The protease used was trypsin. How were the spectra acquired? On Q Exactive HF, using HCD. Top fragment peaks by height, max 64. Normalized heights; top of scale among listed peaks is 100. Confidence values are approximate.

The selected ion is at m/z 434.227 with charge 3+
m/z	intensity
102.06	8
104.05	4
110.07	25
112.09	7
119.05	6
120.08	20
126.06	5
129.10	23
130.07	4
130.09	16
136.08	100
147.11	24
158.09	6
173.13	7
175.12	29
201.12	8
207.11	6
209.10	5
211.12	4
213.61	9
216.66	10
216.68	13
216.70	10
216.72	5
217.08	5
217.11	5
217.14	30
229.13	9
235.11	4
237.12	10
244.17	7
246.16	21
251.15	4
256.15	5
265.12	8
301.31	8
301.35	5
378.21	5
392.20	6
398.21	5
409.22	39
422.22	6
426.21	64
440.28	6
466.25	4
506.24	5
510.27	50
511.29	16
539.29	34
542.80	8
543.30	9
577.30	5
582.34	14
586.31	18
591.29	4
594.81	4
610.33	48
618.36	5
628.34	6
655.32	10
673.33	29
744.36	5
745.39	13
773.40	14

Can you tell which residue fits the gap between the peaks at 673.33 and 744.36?
Delta = 71.03; match: alanine (A) (residue mass 71.04).

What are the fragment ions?
m/z 175.12: y1+ +R
m/z 246.16: y2+ +A
m/z 409.22: y3+ +Y
m/z 510.27: y4+ +T
m/z 673.33: y5+ +Y
m/z 744.36: y6+ +A
m/z 542.80: y9++ +ARI
m/z 586.31: y10++ +S
m/z 217.08: b2+ +ES
m/z 628.34: b6+
m/z 158.09: y1-NH3+
m/z 229.13: y2-NH3+
m/z 392.20: y3-NH3+
m/z 655.32: y5-H2O+
m/z 426.21: b4-H2O+
m/z 213.61: b4-H2O++
m/z 539.29: b5-H2O+
m/z 610.33: b6-H2O+
m/z 773.40: b7-H2O+
m/z 102.06: a1+
m/z 207.11: AY-CO internal
m/z 235.11: AY internal
m/z 237.12: YT-CO internal
m/z 265.12: YT internal
m/z 112.09: immonium R-NH3
m/z 136.08: immonium Y
m/z 543.30: y9++ iso1

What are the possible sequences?
ESARIAYTYAR
Assignment confidence: 99%
Close rivals: none close

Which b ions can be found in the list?
b2 and b6.

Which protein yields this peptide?
Lon protease homolog, mitochondrial (Lonp1, Q8CGK3), residues 801 to 811.